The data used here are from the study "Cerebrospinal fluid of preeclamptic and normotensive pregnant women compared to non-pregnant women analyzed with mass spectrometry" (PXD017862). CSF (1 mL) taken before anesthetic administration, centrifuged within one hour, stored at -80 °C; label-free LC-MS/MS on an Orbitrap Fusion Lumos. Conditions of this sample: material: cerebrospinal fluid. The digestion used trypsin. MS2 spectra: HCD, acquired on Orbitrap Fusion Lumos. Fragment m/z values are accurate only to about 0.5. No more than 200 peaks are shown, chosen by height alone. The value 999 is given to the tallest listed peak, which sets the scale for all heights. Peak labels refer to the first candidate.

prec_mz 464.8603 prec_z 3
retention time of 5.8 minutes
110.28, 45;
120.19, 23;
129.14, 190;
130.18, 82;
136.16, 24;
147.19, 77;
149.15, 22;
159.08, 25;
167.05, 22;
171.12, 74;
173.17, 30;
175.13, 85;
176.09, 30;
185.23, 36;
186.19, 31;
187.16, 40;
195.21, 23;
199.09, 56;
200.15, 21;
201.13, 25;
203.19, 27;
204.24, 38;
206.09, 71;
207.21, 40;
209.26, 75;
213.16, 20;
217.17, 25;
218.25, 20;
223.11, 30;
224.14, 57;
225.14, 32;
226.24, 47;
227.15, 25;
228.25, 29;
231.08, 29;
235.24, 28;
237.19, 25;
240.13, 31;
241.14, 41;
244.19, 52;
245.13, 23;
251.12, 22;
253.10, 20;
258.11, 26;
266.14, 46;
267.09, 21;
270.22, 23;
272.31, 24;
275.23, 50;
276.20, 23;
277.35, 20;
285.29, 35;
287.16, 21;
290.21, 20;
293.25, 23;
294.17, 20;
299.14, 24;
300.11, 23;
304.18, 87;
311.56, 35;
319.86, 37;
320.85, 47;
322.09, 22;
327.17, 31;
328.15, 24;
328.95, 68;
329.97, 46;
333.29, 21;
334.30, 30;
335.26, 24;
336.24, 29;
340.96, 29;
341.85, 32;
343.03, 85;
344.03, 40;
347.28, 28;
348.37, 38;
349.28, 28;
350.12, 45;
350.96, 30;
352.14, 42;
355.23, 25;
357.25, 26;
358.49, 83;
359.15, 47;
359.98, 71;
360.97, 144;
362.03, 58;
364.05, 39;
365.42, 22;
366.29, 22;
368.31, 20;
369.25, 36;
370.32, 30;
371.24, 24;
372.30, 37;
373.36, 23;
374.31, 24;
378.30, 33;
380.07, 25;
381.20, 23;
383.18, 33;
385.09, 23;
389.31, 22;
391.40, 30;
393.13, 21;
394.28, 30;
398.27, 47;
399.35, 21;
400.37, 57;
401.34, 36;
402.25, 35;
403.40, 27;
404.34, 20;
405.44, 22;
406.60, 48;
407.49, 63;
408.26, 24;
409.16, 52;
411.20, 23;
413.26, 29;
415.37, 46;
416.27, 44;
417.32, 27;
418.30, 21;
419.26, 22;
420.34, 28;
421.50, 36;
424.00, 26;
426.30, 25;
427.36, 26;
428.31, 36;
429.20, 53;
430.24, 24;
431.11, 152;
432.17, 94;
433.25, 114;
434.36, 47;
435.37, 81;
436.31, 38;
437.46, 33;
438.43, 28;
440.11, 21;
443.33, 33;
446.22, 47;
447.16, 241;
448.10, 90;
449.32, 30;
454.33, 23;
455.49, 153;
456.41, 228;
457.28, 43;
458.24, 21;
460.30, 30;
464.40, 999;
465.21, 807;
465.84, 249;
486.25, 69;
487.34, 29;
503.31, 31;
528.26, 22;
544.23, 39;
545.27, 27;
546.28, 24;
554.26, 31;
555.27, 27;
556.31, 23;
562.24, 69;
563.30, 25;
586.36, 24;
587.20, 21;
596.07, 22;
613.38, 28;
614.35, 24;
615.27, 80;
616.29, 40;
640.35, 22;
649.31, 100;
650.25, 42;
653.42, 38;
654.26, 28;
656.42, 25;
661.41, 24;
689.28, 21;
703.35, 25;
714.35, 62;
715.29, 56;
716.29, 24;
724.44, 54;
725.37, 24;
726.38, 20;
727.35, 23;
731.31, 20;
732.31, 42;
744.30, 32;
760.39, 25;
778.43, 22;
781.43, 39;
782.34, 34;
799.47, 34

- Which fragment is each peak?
  m/z 175.13: y1
m/z 304.18: y2
m/z 433.25: y3
m/z 562.24: y4
m/z 649.31: y5
m/z 209.26: b2
m/z 266.14: b3
m/z 429.20: b4
m/z 486.25: b5
m/z 615.27: b6
m/z 744.30: b7
m/z 136.16: Imm-Y
m/z 487.34: b5+i
m/z 563.30: y4+i
m/z 616.29: b6+i
m/z 650.25: y5+i

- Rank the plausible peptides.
  AHGYGEESEEER (99%)

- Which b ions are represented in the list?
  b2, b3, b4, b5, b6 and b7.